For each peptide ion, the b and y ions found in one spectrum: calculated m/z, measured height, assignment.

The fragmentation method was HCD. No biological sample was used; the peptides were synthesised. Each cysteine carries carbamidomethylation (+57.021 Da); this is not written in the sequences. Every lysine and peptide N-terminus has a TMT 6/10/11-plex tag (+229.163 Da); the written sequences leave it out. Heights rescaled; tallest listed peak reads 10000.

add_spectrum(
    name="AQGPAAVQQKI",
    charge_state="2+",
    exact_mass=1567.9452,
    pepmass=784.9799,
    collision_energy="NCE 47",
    peak_list=[
    (301.207, 10000, "b1"),
    (429.266, 6401, "b2"),
    (458.295, 1000, "y6++"),
    (486.287, 4399, "b3"),
    (489.360, 2200, "y2"),
    (583.340, 800, "b4"),
    (617.418, 1200, "y3"),
    (654.377, 4500, "b5"),
    (725.414, 4199, "b6"),
    (745.477, 1000, "y4"),
    (824.483, 1100, "b7"),
    (844.545, 600, "y5"),
    (915.582, 200, "y6"),
    (952.541, 500, "b8"),
    (1080.600, 200, "b9"),
    (1083.672, 200, "y8"),
    (1140.694, 100, "y9")
]
)

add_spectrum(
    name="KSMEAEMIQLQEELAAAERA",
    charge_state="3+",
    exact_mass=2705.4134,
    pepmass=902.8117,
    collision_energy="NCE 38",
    peak_list=[
    (246.156, 500, "y2"),
    (337.734, 200, "b2++"),
    (375.199, 200, "y3"),
    (403.254, 300, "b3++"),
    (446.236, 600, "y4"),
    (467.775, 2100, "b4++"),
    (503.294, 1600, "b5++"),
    (517.273, 1000, "y5"),
    (567.815, 10000, "b6++"),
    (587.428, 500, "b1"),
    (588.310, 1300, "y6"),
    (633.335, 7202, "b7++"),
    (689.877, 2800, "b8++"),
    (701.394, 1300, "y7"),
    (753.907, 2700, "b9++"),
    (810.449, 400, "b10++"),
    (830.437, 1400, "y8"),
    (874.478, 500, "b11++"),
    (934.543, 500, "b4"),
    (959.479, 1801, "y9"),
    (1005.580, 300, "b5"),
    (1087.538, 2000, "y10"),
    (1134.623, 1700, "b6"),
    (1200.622, 1600, "y11"),
    (1265.663, 1100, "b7"),
    (1328.680, 1300, "y12"),
    (1378.747, 500, "b8"),
    (1441.765, 400, "y13"),
    (1506.806, 200, "b9")
]
)

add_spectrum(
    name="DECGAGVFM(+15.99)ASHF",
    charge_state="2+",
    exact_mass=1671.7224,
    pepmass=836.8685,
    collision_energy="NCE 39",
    peak_list=[
    (166.086, 200, "y1"),
    (303.145, 5601, "y2"),
    (345.197, 3101, "b1"),
    (390.177, 1300, "y3"),
    (461.214, 500, "y4"),
    (474.240, 1801, "b2"),
    (634.270, 1300, "b3"),
    (691.292, 2600, "b4"),
    (762.329, 2900, "b5"),
    (819.350, 10000, "b6"),
    (918.419, 6299, "b7"),
    (1065.487, 2500, "b8"),
    (1212.523, 200, "b9"),
    (1283.560, 200, "b10")
]
)

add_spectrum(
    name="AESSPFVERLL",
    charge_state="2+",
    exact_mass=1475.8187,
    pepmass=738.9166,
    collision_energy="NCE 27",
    peak_list=[
    (245.186, 800, "y2"),
    (301.207, 2500, "b1"),
    (401.287, 3601, "y3"),
    (430.250, 3799, "b2"),
    (517.282, 900, "b3"),
    (530.330, 300, "y4"),
    (604.314, 2600, "b4"),
    (616.827, 10000, "b9++"),
    (673.369, 5698, "b10++"),
    (873.519, 1100, "y7"),
    (947.504, 1100, "b7"),
    (1047.583, 1400, "y9"),
    (1076.546, 1300, "b8")
]
)